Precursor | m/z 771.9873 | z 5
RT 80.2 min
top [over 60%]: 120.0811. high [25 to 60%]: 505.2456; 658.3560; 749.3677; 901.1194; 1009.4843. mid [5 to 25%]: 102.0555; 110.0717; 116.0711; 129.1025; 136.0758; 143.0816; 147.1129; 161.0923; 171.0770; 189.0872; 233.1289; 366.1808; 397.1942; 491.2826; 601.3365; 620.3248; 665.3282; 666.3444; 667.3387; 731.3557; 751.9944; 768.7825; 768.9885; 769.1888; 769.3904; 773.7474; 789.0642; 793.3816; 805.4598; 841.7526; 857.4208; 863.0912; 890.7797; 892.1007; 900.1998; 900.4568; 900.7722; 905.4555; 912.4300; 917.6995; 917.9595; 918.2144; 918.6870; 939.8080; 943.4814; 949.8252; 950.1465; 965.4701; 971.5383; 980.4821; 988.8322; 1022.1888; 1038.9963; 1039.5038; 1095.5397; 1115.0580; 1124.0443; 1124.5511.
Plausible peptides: {"STANKYQVFFFGTHETAFLGPKDLFPYEESKEK": 0.99}
Intensity explained: 66% | Bond coverage: 19 of 32 | Protein match: Hepatoma-derived growth factor (HDGF, P51858) | Protein's organism: Homo sapiens
Explained peaks: 147.1129 is y1, 491.2826 is y4, 620.3248 is y5, 749.3677 is y6, 912.4300 is y7, 1009.4843 is y8, 505.2456 is y8++, 789.0642 is y20+++, 841.7526 is y22+++, 890.7797 is y23+++, 939.8080 is y24+++, 988.8322 is y25+++, 189.0872 is b2, 665.3282 is b6, 793.3816 is b7, 397.1942 is b7++, 667.3387 is b11++, 965.4701 is b17++, 1038.9963 is b18++, 1095.5397 is b19++, 1124.0443 is b20++, 863.0912 is b23+++, 949.8252 is b25+++, 129.1025 is y1-H2O, 731.3557 is y6-H2O, 366.1808 is y6-H2O++, 171.0770 is b2-H2O, 1115.0580 is b20-H2O++, 161.0923 is a2, 601.3365 is PKDLF internal, 102.0555 is immonium E, 110.0717 is immonium H, 120.0811 is immonium F, 136.0758 is immonium Y, 1039.5038 is b18++ isotope, 1124.5511 is b20++ isotope

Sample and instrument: The sample was taken from Homo sapiens. Recorded for this sample: extract: whole proteome; method: triplex SILAC (light/medium/heavy), basic reversed-phase fractionation, Q Exactive; silac mix: light DMSO, medium lenalidomide 1 uM, heavy lenalidomide 10 uM; fraction: 08. The proteins underwent trypsin digestion. Note that fragmentation was by HCD.